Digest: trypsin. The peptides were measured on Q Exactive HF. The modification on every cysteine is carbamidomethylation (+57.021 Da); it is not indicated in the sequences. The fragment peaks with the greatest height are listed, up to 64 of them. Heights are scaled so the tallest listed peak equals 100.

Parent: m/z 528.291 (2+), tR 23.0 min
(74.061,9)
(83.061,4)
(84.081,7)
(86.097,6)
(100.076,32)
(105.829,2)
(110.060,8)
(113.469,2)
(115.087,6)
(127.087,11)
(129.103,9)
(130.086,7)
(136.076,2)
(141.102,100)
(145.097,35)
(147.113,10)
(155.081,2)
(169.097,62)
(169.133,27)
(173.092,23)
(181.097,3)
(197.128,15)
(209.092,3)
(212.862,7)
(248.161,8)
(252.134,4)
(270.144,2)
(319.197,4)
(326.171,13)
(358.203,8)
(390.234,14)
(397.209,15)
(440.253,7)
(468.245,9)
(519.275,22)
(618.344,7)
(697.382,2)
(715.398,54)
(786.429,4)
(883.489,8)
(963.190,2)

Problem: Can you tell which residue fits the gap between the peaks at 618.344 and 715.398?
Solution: That is a gap of 97.054, so it matches proline (P) (residue mass 97.053).

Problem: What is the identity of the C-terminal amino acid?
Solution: Lysine, written K.

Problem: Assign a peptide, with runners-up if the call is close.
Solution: ATPAPVEAATK 0.99

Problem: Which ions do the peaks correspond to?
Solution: imm. T 74.061, imm. K-NH3 84.081, y1-H2O 129.103, y1-NH3 130.086, a2 145.097, y1 147.113, b2-H2O 155.081, b2 173.092, y2 248.161, b3-H2O 252.134, b3 270.144, y3 319.197, int(PVE) 326.171, y7^2+ 358.203, y4 390.234, int(APVE) 397.209, int(PVEAA) 468.245, y5 519.275, y6 618.344, y7-H2O 697.382, y7 715.398, y8 786.429, y9 883.489

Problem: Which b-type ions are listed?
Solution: b2 and b3.